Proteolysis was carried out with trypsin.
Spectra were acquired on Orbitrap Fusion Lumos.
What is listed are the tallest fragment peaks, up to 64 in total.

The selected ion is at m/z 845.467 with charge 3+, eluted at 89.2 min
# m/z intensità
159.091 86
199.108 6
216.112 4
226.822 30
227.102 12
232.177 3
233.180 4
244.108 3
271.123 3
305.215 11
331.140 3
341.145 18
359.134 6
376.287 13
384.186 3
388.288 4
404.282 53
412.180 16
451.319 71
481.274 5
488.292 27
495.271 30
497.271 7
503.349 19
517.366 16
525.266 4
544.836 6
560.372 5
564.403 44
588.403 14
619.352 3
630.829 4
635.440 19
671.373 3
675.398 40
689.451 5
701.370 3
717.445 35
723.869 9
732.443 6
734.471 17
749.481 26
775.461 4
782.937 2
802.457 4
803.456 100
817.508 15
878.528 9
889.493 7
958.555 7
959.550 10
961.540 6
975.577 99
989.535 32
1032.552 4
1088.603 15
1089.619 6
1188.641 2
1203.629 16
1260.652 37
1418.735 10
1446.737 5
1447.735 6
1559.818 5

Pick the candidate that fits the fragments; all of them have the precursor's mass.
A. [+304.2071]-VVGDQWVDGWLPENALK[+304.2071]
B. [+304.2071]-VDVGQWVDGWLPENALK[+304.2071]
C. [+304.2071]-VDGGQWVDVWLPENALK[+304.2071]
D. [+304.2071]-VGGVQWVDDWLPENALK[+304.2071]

A = [+304.2071]-VVGDQWVDGWLPENALK[+304.2071]. For the b and y ions, the match counts are 19 for A, 17 for B, 12 for C and 12 for D.

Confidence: high
Peak annotations:
  803.456 b5
  975.577 y6
  159.091 Imm-W
  451.319 y1
  404.282 b1
  564.403 y2
  675.398 b4
  1260.652 b9
  989.535 b6
  488.292 y6++
  749.481 y4
  503.349 b2
  635.440 y3
  341.145 internal PEN
  1203.629 b8
  412.180 internal PENA
  1088.603 b7
  376.287 a1
  227.102 internal PE
  305.215 intact tag
  1418.735 a10
  878.528 y5
  958.555 y6-NH3
  961.540 a6
  359.134 internal DGW
  1447.735 b10 iso1
  544.836 y7++
  199.108 internal PE-CO
  1446.737 b10
  1559.818 b11
  560.372 b3
  775.461 a5
  525.266 internal PENAL
  216.112 internal GW-CO
  244.108 internal GW